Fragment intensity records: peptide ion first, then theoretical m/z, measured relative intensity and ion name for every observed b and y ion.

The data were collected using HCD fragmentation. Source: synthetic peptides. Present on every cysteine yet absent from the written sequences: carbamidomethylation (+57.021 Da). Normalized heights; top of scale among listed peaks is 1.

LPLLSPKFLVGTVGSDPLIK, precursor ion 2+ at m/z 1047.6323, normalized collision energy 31
-----
147.113		0.10 y1;
211.144		0.39 b2;
260.197		0.24 y2;
324.228		0.40 b3;
373.281		0.03 y3;
437.312		0.11 b4;
470.334		1.00 y4;
524.344		0.15 b5;
585.361		0.10 y5;
672.393		0.08 y6;
729.414		0.15 y7;
737.437		0.03 y14++;
749.492		0.04 b7;
785.964		0.11 y15++;
812.969		0.12 b16++;
828.483		0.06 y8;
829.480		0.05 y16++;
861.495		0.05 b17++;
886.022		0.05 y17++;
896.560		0.07 b8;
918.037		0.03 b18++;
929.530		0.07 y9;
986.552		0.22 y10;
991.090		0.15 y19++;
1009.644		0.09 b9;
1085.620		0.14 y11;
1108.713		0.14 b10;
1165.734		0.04 b11;
1198.704		0.10 y12;
1345.773		0.08 y13;
1365.850		0.05 b13;
1473.868		0.05 y14;
1509.904		0.04 b15;
1570.920		0.30 y15;
1624.931		0.27 b16;
1657.952		0.11 y16;
1835.068		0.03 b18;
1884.120		0.03 y18
-----

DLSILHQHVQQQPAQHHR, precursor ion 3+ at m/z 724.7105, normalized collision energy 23
-----
175.119		0.14 y1;
229.118		0.09 b2;
312.178		0.09 y2;
316.150		0.15 b3;
373.196		0.21 y6++;
429.234		0.12 b4;
449.237		0.06 y3;
472.751		0.04 b8++;
501.255		0.06 y8++;
522.285		0.05 b9++;
542.318		0.09 b5;
565.284		0.19 y9++;
577.295		0.05 y4;
586.315		0.21 b10++;
614.818		0.13 y10++;
650.344		0.32 b11++;
679.377		0.11 b6;
683.348		0.11 y11++;
714.373		1.00 b12++;
745.385		0.84 y6;
747.377		0.23 y12++;
798.418		0.05 b14++;
807.436		0.08 b7;
815.907		0.66 y13++;
862.447		0.07 b15++;
872.449		0.56 y14++;
873.444		0.17 y7;
928.991		0.09 y15++;
930.977		0.11 b16++;
944.495		0.08 b8;
972.507		0.40 y16++;
999.506		0.13 b17++;
1001.502		0.10 y8;
1043.563		0.06 b9
-----

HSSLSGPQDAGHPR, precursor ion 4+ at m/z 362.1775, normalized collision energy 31
-----
175.119		0.37 y1;
205.119		0.11 y3++;
225.098		0.19 b2;
233.630		0.25 y4++;
269.148		0.11 y5++;
272.172		1.00 y2;
293.147		0.17 y8+++;
312.130		0.14 b3;
326.662		0.05 y6++;
409.231		0.13 y3;
425.214		0.09 b4;
439.217		0.07 y8++;
466.252		0.27 y4;
537.289		0.27 y5;
652.316		0.26 y6;
780.375		0.15 y7
-----

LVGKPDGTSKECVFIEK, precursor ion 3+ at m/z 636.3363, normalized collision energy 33
-----
147.113		0.33 y1;
213.160		0.17 b2;
270.181		0.02 b3;
276.155		0.23 y2;
389.239		0.13 y3;
398.207		0.03 y6++;
526.776		0.05 y8++;
536.308		0.11 y4;
570.292		0.04 y9++;
635.376		0.04 y5;
649.326		0.21 y11++;
706.840		0.08 y12++;
755.366		1.00 y13++;
795.407		0.13 y6;
819.414		0.05 y14++;
847.925		0.37 y15++;
897.459		0.13 y16++;
924.450		0.17 y7;
1052.544		0.07 y8;
1139.577		0.08 y9;
1297.646		0.05 y11;
1509.725		0.08 y13
-----

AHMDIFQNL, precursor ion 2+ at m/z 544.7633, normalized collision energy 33
-----
132.102		0.17 y1;
209.103		0.30 b2;
246.145		0.19 y2;
340.144		0.17 b3;
358.165		0.03 b6++;
455.171		0.56 b4;
568.255		1.00 b5;
715.323		0.42 b6;
843.382		0.16 b7
-----

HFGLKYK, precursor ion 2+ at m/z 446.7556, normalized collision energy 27
-----
147.113		0.44 y1;
285.135		0.90 b2;
310.176		0.43 y2;
342.156		0.10 b3;
373.703		0.14 b6++;
378.226		0.05 y6++;
455.240		0.29 b4;
551.355		0.04 y4;
583.335		0.31 b5;
608.377		0.86 y5;
746.398		0.18 b6;
755.445		1.00 y6
-----

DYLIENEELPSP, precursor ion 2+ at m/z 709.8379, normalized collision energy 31
-----
116.071		1.00 y1;
203.103		0.36 y2;
279.098		0.88 b2;
300.155		0.92 y3;
392.182		0.75 b3;
413.239		0.09 y4;
505.266		0.11 b4;
634.308		0.09 b5;
748.351		0.02 b6;
877.394		0.14 b7;
1006.436		0.13 b8;
1119.520		0.03 b9
-----

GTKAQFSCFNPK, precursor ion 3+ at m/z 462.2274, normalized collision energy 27
-----
147.113		0.06 y1;
159.076		0.09 b2;
243.637		0.04 b5++;
244.166		0.44 y2;
253.142		0.02 y4++;
287.171		0.02 b3;
317.171		0.03 b6++;
333.157		0.12 y5++;
358.208		0.24 y3;
360.687		0.08 b7++;
376.673		0.08 y6++;
450.208		0.10 y7++;
486.267		0.44 b5;
505.277		0.58 y4;
514.237		0.01 y8++;
613.803		0.27 y10++;
633.336		0.21 b6;
664.327		0.03 y11++;
665.308		1.00 y5;
720.367		0.04 b7;
752.340		0.68 y6;
880.398		0.01 b8;
899.408		0.10 y7;
1027.467		0.01 y8;
1098.504		0.02 y9
-----

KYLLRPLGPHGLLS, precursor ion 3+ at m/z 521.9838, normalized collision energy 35
-----
106.050		0.20 y1;
110.071		0.23 H immonium;
219.134		0.41 y2;
292.166		0.05 b2;
332.218		0.01 y3;
337.721		0.06 b5++;
386.247		0.01 b6++;
389.239		0.01 y4;
405.250		0.02 b3;
471.300		0.49 b8++;
518.334		0.02 b4;
519.827		0.19 b9++;
523.809		0.01 y10++;
526.298		0.01 y5;
580.351		0.08 y11++;
588.356		0.18 b10++;
616.867		1.00 b11++;
623.351		0.01 y6;
636.893		0.08 y12++;
673.409		0.33 b12++;
680.373		0.01 y7;
718.425		0.10 y13++;
729.951		0.01 b13++;
771.488		0.01 b6;
884.572		0.02 b7;
890.509		0.02 y9;
941.593		0.08 b8;
1038.646		0.01 b9
-----

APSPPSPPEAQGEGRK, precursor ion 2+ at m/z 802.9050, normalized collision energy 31
-----
147.113		0.04 y1;
169.097		0.05 b2;
534.775		0.16 y10++;
537.267		0.05 b6;
578.291		0.03 y11++;
626.818		0.07 y12++;
675.344		1.00 y13++;
718.860		0.05 y14++;
745.395		0.03 y7;
767.386		0.03 y15++;
971.490		0.05 y9;
1068.543		0.19 y10;
1155.575		0.08 y11;
1252.628		0.20 y12;
1349.681		0.07 y13;
1436.713		0.11 y14
-----

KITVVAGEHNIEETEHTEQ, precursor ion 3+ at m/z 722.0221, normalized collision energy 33
-----
147.076		1.00 y1;
242.186		0.28 b2;
343.234		0.09 b3;
377.167		0.07 y3;
442.302		0.08 b4;
468.269		0.18 b9++;
514.226		0.28 y4;
525.291		0.30 b10++;
541.371		0.04 b5;
581.833		0.06 b11++;
612.408		0.04 b6;
643.268		0.05 y5;
646.354		0.04 b12++;
683.797		0.09 y11++;
710.875		0.05 b13++;
744.316		0.08 y6;
798.472		0.14 b8;
812.348		0.11 y14++;
825.920		0.05 b15++;
861.882		0.13 y15++;
873.358		0.07 y7;
961.940		0.16 y17++;
1002.401		0.10 y8;
1018.482		0.05 y18++;
1115.485		0.10 y9;
1229.528		0.05 y10
-----

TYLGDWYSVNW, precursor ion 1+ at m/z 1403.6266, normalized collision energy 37
-----
205.097		0.10 y1;
265.118		1.00 b2;
319.140		0.06 y2;
378.202		0.09 b3;
435.224		0.07 b4;
550.251		0.14 b5;
736.330		0.08 b6;
899.393		0.08 b7
-----